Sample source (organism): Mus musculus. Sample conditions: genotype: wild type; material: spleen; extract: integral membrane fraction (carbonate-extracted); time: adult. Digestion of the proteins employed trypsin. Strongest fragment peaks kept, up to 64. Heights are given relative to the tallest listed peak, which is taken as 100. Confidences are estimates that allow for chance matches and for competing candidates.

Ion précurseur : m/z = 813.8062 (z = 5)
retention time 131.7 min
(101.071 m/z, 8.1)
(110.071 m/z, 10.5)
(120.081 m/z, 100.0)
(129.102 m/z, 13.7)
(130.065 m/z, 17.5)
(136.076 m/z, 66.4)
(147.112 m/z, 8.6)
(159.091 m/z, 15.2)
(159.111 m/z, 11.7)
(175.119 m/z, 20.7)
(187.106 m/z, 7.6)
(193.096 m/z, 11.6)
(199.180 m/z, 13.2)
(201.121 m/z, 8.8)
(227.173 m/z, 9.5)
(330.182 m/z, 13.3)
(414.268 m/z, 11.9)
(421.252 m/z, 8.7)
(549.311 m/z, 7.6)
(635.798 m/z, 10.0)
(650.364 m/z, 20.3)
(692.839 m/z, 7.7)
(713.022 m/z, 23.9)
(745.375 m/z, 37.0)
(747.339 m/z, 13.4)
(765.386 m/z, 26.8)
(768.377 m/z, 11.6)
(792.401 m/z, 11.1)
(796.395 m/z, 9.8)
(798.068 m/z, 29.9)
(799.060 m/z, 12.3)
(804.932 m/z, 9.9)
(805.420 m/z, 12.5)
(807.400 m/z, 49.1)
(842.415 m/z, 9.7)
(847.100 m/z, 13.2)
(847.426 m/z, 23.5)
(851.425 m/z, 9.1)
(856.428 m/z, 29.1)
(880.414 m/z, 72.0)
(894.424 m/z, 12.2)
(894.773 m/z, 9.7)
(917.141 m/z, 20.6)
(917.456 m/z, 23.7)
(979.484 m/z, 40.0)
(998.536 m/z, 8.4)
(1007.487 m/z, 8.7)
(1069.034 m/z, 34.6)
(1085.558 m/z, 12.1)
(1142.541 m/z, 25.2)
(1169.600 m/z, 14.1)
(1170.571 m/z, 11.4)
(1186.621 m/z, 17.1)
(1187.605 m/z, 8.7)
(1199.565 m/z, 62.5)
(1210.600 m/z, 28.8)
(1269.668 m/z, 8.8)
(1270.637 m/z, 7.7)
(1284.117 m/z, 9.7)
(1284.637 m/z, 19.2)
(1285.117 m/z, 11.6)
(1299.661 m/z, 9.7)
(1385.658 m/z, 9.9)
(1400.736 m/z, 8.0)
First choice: AGQHSLQYFHTAVSRPGLGEPWFISVGYVDDTQFVR, 90%
Modified residues: none | Molecular formula: C187H270N50O53 | Theoretical neutral mass: 4063.9969 Da | Error: -0.6 ppm | Neutral mass: 4063.995 Da
What each peak is: 101.071 (a2) | 110.071 (imm H) | 120.081 (imm F) | 136.076 (imm Y) | 159.091 (imm W) | 159.111 (int VS-CO) | 175.119 (y1) | 187.106 (int VS) | 201.121 (int SL) | 421.252 (y3) | 549.311 (y4) | 635.798 (b11²⁺) | 650.364 (y5) | 713.022 (b20³⁺) | 745.375 (b21³⁺) | 765.386 (y6) | 807.400 (b22³⁺) | 842.415 (b15²⁺) | 856.428 (b23³⁺) | 880.414 (y7) | 979.484 (y8) | 1069.034 (b20²⁺) | 1142.541 (y9) | 1199.565 (y10) | 1210.600 (b22²⁺) | 1284.117 (b23²⁺) | 1385.658 (y12)